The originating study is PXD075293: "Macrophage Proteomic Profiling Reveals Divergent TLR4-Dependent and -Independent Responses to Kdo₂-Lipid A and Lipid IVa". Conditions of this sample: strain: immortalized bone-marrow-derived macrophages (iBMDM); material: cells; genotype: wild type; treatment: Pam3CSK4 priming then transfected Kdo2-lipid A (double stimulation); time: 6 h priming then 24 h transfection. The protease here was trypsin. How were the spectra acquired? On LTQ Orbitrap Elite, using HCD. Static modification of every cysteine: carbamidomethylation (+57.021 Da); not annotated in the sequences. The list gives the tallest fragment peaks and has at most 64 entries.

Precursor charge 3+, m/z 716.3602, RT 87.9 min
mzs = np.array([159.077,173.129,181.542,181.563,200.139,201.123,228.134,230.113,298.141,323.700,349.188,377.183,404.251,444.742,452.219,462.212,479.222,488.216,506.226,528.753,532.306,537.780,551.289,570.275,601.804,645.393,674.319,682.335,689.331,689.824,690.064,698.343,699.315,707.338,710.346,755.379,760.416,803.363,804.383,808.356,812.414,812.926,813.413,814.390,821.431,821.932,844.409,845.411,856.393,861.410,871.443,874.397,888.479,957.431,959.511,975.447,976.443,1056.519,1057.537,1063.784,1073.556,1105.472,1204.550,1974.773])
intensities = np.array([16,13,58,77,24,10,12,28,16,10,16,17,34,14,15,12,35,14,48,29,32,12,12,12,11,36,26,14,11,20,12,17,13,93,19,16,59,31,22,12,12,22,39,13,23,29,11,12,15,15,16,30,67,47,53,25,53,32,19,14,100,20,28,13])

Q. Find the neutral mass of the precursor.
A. The value is 2146.059 Da, the product of (m/z − 1.00728) and 3.

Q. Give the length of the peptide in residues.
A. 21 residues in total.

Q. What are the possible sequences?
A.
* TGAFEPAEATVNAQDLQGSLK (99%)

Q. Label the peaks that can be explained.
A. b2 = 159.077, internal-TV-28 = 173.129, internal-TV = 201.123, b3 = 230.113, internal-EPA = 298.141, a4 = 349.188, b4 = 377.183, y4 = 404.251, y8^2 = 444.742, b5-18 = 488.216, b5 = 506.226, y5 = 532.306, y6 = 645.393, b7 = 674.319, prec-18^3 = 710.346, y7 = 760.416, b8 = 803.363, y16-18^2 = 812.414, y16-17^2 = 812.926, y16^2 = 821.431, y16^2 13C = 821.932, b9-18 = 856.393, y8-17 = 871.443, b9 = 874.397, y8 = 888.479, b10-18 = 957.431, y9 = 959.511, b10 = 975.447, b11-18 = 1056.519, y10 = 1073.556

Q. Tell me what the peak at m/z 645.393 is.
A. The identity of the m/z 645.393 peak is y6: the last 6 residues (LQGSLK), charge 1+.

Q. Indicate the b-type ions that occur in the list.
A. b2, b3, b4, b5, b7, b8, b9 and b10.

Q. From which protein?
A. Notchless protein homolog 1 (Nle1, Q8VEJ4), residues 303 to 323.